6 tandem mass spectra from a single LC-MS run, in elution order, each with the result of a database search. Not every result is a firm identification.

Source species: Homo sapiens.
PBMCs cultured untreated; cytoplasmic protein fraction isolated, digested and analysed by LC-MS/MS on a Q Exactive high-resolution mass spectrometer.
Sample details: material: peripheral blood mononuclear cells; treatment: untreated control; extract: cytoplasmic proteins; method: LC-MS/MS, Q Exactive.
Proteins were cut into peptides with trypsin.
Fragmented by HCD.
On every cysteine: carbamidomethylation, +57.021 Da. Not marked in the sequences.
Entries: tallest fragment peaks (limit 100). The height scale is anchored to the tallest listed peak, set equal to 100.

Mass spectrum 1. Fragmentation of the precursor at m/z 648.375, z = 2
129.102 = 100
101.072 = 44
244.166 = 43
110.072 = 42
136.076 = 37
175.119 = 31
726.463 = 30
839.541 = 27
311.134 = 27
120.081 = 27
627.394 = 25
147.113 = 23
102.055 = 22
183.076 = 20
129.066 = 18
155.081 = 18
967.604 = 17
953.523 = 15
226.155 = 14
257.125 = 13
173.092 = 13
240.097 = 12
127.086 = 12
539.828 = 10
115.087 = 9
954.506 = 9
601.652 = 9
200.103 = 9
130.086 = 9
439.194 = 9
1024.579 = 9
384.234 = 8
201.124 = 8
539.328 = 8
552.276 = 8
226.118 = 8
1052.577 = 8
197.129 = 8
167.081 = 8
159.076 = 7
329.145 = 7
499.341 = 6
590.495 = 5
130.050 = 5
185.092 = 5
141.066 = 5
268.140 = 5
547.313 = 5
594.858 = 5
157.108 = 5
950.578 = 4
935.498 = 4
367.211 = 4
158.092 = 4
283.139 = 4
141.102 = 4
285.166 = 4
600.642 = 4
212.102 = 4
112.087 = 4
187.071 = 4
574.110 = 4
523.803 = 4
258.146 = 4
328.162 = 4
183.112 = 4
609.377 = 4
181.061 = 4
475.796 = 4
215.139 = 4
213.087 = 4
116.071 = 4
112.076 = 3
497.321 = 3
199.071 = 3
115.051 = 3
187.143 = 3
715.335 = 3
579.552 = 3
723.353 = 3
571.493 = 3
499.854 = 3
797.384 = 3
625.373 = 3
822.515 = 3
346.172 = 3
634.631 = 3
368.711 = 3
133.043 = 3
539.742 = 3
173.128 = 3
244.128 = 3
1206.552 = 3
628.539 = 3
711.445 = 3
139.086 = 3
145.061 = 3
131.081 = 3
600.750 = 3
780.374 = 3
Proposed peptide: EAQQLVQRVPK (confident, 99%)
Residues whose order the peaks leave open: E1-Q3, Q7-R8
Explained peaks:
101.072  imm. Q
102.055  a1
112.087  imm. R-NH3
129.102  y1-H2O
130.086  y1-NH3
147.113  y1
173.092  a2
183.076  b2-H2O
226.155  y2-H2O
244.166  y2
311.134  b3-H2O
328.162  internal AQQ
329.145  b3
384.234  internal VQR
439.194  b4-H2O
475.796  y8-NH3^2+
497.321  internal LVQR
539.828  y9-NH3^2+
552.276  b5-H2O
627.394  y5
726.463  y6
822.515  y7-NH3
839.541  y7
935.498  b8-H2O
950.578  y8-NH3
953.523  b8
967.604  y8
1052.577  b9

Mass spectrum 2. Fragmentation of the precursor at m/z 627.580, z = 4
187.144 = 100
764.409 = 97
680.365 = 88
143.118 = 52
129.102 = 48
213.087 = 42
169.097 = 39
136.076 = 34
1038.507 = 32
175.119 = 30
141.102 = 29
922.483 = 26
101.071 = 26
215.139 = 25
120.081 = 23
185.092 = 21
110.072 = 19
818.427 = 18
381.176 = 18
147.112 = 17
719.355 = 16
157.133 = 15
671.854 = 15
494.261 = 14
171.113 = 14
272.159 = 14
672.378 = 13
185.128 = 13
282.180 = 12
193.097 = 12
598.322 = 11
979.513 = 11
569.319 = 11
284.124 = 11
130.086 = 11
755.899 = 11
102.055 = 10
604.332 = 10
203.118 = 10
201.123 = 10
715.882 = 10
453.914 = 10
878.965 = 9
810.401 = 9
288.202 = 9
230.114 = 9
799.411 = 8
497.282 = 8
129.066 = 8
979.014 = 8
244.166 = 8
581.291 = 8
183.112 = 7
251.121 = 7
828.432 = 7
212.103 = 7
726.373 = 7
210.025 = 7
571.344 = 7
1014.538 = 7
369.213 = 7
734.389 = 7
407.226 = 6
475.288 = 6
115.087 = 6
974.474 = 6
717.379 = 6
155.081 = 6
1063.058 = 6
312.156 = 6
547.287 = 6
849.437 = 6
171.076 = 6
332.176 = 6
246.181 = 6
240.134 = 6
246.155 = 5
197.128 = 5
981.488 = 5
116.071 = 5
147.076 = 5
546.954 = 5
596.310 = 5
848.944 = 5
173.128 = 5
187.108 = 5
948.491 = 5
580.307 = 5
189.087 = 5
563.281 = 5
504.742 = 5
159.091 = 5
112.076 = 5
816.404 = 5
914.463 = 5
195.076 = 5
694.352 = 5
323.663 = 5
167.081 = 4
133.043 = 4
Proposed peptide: GLPDPALSTQPAPASREHLGSHIR (fairly confident, 90%)
Residues whose order the peaks leave open: G1-L2, P3-D4, P13-A14, S15-R16, E17-L19, G20-H22
Explained peaks:
101.071  imm. Q
102.055  imm. E
110.072  imm. H
143.118  a2
171.113  b2
175.119  y1
240.134  internal APA
272.159  internal ALS
282.180  internal PAL
284.124  internal DPA
288.202  y2
369.213  internal PALS
381.176  internal PDPA
453.914  y12^3+
494.261  internal PDPAL
569.319  y5
581.291  internal PDPALS
596.310  y10^2+
598.322  internal PALSTQ
671.854  y12-NH3^2+
680.365  y12^2+
715.882  y13^2+
755.899  y14-NH3^2+
764.409  y14^2+
828.432  y15^2+
878.965  y16^2+
922.483  y17^2+
948.491  y8
979.014  y18^2+
979.513  y18^2+ isotope
1014.538  y19^2+
1063.058  y20^2+

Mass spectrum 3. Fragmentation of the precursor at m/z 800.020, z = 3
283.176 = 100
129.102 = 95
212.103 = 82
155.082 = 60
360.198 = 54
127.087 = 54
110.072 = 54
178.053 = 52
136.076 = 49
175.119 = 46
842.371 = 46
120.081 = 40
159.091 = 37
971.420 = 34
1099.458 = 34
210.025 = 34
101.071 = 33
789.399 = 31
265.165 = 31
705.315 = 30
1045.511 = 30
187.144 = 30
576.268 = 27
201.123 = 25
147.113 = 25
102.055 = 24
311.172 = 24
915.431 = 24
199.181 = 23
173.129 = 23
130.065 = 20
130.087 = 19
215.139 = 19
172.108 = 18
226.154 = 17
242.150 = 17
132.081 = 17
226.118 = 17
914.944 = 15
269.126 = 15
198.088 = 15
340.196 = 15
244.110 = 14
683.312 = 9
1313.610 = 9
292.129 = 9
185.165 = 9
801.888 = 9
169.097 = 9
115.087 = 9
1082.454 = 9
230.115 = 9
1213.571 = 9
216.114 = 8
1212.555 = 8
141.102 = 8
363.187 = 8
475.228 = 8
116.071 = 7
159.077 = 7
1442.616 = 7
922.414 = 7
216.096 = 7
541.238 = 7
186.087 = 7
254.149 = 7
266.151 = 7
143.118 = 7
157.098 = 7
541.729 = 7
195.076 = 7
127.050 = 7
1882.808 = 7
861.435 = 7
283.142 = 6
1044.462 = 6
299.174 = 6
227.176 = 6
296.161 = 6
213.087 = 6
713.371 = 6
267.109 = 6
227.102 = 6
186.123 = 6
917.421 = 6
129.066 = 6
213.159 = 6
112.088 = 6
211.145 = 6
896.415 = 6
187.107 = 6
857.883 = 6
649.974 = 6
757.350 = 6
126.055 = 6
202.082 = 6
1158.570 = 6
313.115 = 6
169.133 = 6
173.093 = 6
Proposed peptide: GPGVGWENSAETLQEHETDANR isolated at M+1 (tentative, 55%); or GPGVGWEN(deam)SAETLQEHETDANR (doubtful, 35%)
Deamidation and a 13C precursor both add about 1 Da.
Explained peaks (top candidate):
101.071  imm. Q
102.055  imm. E
110.072  imm. H
112.088  imm. R-NH3
127.087  a2
155.082  b2
159.091  imm. W
175.119  y1
212.103  b3
254.149  internal PGV
283.176  a4
311.172  b4
360.198  y3
475.228  y4
541.238  y9-H2O^2+
541.729  y9-NH3^2+
576.268  y5
683.312  b7
705.315  y6
757.350  y13^2+
842.371  y7
857.883  y15^2+
922.414  y16^2+
971.420  y8
1082.454  y9-NH3
1099.458  y9
1212.555  y10
1313.610  y11

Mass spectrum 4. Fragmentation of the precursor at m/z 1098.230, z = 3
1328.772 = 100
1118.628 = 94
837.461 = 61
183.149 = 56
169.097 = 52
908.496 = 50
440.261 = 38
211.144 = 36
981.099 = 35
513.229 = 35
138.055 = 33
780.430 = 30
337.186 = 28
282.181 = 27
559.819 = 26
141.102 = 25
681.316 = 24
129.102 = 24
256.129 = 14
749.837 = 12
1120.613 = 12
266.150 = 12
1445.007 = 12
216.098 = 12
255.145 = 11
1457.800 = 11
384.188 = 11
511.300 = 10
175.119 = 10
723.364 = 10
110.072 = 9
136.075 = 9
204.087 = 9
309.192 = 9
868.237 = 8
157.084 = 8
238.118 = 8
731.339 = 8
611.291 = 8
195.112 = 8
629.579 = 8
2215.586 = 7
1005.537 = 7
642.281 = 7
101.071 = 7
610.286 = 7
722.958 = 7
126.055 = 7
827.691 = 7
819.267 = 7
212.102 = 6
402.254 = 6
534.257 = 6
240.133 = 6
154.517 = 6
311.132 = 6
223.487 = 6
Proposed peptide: SSASQAGAAAGQGAPAPAPASQEPLPIAGPATAPAPR isolated at M+1 (fairly confident, 85%); or other (doubtful, 15%)
Residues whose order the peaks leave open: S1-A9, A10-Q22, P24-L25, P26-I27, P30-T32, P34-P36
Explained peaks:
101.071  imm. Q
141.102  internal AP-CO
169.097  internal AP
175.119  y1
183.149  internal PL-CO
211.144  internal PL
216.098  internal SQ
238.118  internal PAS-H2O
240.133  internal APA
255.145  y2-NH3
256.129  internal PAS
266.150  internal PAP
282.181  internal PIA
337.186  internal APAP
384.188  internal PASQ
440.261  y4
511.300  y5
513.229  internal PASQE
559.819  y12^2+
610.286  internal PASQEP
611.291  internal PASQEP isotope
642.281  b8-H2O
731.339  b9
780.430  y8
837.461  y9
908.496  y10
1118.628  y12
1328.772  y14
1457.800  y15

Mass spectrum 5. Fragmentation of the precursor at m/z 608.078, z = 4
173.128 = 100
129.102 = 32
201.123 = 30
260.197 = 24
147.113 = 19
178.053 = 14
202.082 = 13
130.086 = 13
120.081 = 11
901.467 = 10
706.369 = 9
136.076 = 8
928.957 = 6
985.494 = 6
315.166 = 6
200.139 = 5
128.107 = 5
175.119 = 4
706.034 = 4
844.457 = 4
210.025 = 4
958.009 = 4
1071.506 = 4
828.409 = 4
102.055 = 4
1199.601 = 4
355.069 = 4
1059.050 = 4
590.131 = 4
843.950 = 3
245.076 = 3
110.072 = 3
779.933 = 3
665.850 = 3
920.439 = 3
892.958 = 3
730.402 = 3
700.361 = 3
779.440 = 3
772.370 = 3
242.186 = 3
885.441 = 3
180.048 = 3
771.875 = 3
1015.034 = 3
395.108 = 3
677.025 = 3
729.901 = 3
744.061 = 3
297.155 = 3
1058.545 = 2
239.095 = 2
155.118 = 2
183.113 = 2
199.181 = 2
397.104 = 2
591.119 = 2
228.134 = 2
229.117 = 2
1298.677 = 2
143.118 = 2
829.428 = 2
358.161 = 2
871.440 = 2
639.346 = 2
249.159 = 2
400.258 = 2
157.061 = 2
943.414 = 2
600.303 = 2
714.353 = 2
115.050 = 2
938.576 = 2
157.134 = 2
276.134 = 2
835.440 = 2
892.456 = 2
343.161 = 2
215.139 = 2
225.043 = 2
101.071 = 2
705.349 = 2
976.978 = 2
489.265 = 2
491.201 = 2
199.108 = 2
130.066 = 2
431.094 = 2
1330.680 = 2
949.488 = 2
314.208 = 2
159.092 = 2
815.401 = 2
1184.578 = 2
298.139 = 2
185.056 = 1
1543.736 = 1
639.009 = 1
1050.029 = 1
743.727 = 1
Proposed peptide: SLLSNLDEVKKEREGLENDLK (confident, 99%)
Residues whose order the peaks leave open: S1-L2, K11-E17, N18-D19
Explained peaks:
102.055  imm. E
129.102  y1-H2O
130.086  y1-NH3
147.113  y1
173.128  a2
183.113  b2-H2O
200.139  internal NL-CO
201.123  b2
202.082  internal SN
228.134  internal NL
229.117  internal LD
242.186  y2-H2O
245.076  internal DE
260.197  y2
297.155  internal LSN-H2O
314.208  b3
315.166  internal LSN
343.161  internal NLD
358.161  internal LDE
489.265  y4
600.303  y5-H2O
639.009  y16^3+
639.346  y16^3+ isotope
665.850  y11^2+
677.025  y17^3+
706.034  y18^3+
706.369  y18^3+ isotope
729.901  y12^2+
730.402  y12^2+ isotope
743.727  y19^3+
744.061  y19^3+ isotope
779.440  y13^2+
835.440  y14-NH3^2+
843.950  y14^2+
844.457  y14^2+ isotope
892.456  y15-H2O^2+
892.958  y15-NH3^2+
901.467  y15^2+
949.488  y16-NH3^2+
958.009  y16^2+
1015.034  y17^2+
1050.029  y18-NH3^2+
1058.545  y18^2+
1059.050  y18^2+ isotope
1184.578  y10-H2O
1330.680  y11

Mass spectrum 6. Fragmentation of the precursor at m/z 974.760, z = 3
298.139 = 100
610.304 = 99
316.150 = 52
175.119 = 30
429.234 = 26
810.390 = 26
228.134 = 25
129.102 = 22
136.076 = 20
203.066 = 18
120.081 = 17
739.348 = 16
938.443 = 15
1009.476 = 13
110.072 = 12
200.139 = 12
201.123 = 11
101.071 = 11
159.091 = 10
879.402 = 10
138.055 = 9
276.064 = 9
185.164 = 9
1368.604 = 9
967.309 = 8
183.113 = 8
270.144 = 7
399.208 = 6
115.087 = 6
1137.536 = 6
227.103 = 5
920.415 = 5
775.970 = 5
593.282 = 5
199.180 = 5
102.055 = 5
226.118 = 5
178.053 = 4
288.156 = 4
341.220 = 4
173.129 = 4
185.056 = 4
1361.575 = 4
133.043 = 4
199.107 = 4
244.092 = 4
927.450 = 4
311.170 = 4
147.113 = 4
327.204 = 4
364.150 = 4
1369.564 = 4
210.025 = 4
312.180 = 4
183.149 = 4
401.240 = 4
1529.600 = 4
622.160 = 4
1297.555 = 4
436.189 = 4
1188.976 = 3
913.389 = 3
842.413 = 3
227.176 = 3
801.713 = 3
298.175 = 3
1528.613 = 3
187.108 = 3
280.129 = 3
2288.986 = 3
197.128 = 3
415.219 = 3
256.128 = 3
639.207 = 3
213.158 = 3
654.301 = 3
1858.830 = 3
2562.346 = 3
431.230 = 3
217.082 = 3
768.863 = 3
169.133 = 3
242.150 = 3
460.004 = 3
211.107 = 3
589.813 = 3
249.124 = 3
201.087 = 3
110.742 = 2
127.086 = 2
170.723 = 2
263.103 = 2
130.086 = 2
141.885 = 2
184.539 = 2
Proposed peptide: DSLIVQVTFDCDCACQAQAEPNSHR isolated at M+1 (fairly confident, 90%)
Residues whose order the peaks leave open: D1-S2, V5-C13, P21-N22
Explained peaks:
101.071  imm. Q
102.055  imm. E
110.072  imm. H
120.081  imm. F
133.043  imm. C(cam)
173.129  internal SL-CO
175.119  y1
183.113  internal SL-H2O
185.056  b2-H2O
185.164  internal IV-CO
199.107  internal EP-CO
199.180  internal LI-CO
200.139  internal VQ-CO
201.087  internal AE
201.123  internal SL
203.066  b2
213.158  internal IV
227.103  internal EP
227.176  internal LI
228.134  internal VQ
249.124  internal TF
263.103  internal FD
276.064  internal DC
288.156  a3
298.139  b3-H2O
312.180  y2
316.150  b3
327.204  internal VQV
341.220  internal IVQ
364.150  internal TFD
399.208  y3
401.240  a4
429.234  b4
593.282  y5-NH3
610.304  y5
739.348  y6
810.390  y7
938.443  y8
1009.476  y9
1137.536  y10
1188.976  y20-NH3^2+
1297.555  y11
1368.604  y12